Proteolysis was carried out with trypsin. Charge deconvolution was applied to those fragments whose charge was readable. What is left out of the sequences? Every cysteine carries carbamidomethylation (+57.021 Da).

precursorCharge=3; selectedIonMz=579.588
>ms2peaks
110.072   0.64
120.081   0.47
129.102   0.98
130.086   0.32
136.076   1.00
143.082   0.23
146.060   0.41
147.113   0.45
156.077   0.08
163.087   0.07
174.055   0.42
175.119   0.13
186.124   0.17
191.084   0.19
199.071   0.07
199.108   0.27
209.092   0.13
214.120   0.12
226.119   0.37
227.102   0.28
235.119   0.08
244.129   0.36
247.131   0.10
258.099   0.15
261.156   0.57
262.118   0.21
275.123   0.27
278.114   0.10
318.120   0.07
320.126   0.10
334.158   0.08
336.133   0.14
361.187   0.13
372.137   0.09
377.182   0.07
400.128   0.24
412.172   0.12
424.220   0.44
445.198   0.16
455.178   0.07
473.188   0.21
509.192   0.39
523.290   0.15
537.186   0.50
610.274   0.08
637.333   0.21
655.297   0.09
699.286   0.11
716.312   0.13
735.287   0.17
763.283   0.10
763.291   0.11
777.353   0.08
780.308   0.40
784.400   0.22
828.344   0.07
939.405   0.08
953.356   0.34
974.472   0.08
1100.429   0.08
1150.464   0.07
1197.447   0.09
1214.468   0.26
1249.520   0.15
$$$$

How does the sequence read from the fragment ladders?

Given a precursor m/z of 579.588 and a charge of 3+, the neutral mass equals 1735.742 Da.

y-ion series, C-terminus onward, starting at 19.018 (water plus a proton):
y1 147.113: +128.095 = K
y2 261.156: +114.043 = N
y3 424.220: +163.064 = Y
y4 523.290: +99.070 = V
y5 637.333: +114.043 = N
y6 784.400: +147.067 = F
y7 974.472: +190.072 = W(+3.99)
Mass difference, last y ion to MH+: 762.28 = residues not identified by this step

Starting from a proton (1.007), the b series reads from the N-terminus:
b? 400.128: +399.121 = residues not identified by this step
b? 537.186: +137.058 = H
b? 763.283: +226.097 = tentatively E + P, order unknown
b? 953.356: +190.073 = W(+3.99)
b? 1100.429: +147.073 = F
b? 1214.468: +114.039 = N

Combined: {399.121}H{226.097}W[Trp->Kynurenin]FNVYNK. These steps give only the mass of each gap.

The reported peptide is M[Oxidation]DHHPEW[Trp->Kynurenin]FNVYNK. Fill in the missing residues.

399.121 = M[Oxidation]DH (calculated 399.121)
226.097 = PE (calculated 226.095)
Whole peptide: calculated 1735.741 Da, measured 1735.742.

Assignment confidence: 0.85
Fragment ions: 147.113 -> y1; 261.156 -> y2; 424.220 -> y3; 523.290 -> y4; 637.333 -> y5; 784.400 -> y6; 974.472 -> y7; 400.128 -> b3; 537.186 -> b4; 763.283 -> b6; 953.356 -> b7; 1100.429 -> b8; 1214.468 -> b9; 129.102 -> y1-18; 130.086 -> y1-17; 244.129 -> y2-17; 199.071 -> b2-64; 336.133 -> b3-64; 473.188 -> b4-64; 699.286 -> b6-64; 1150.464 -> b9-64; 1197.447 -> b9-17; 372.137 -> a3; 509.192 -> a4; 735.287 -> a6; 186.124 -> internal NV-28; 199.108 -> internal PE-28; 209.092 -> internal PE-18; 214.120 -> internal NV; 227.102 -> internal PE; 235.119 -> internal HP; 247.131 -> internal HH-28; 262.118 -> internal FN; 275.123 -> internal HH; 278.114 -> internal YN; 320.126 -> internal EW[Trp->Kynurenin]; 361.187 -> internal FNV; 377.182 -> internal NVY; 777.353 -> internal PEW[Trp->Kynurenin]FNV; 110.072 -> imm(H); 120.081 -> imm(F); 136.076 -> imm(Y)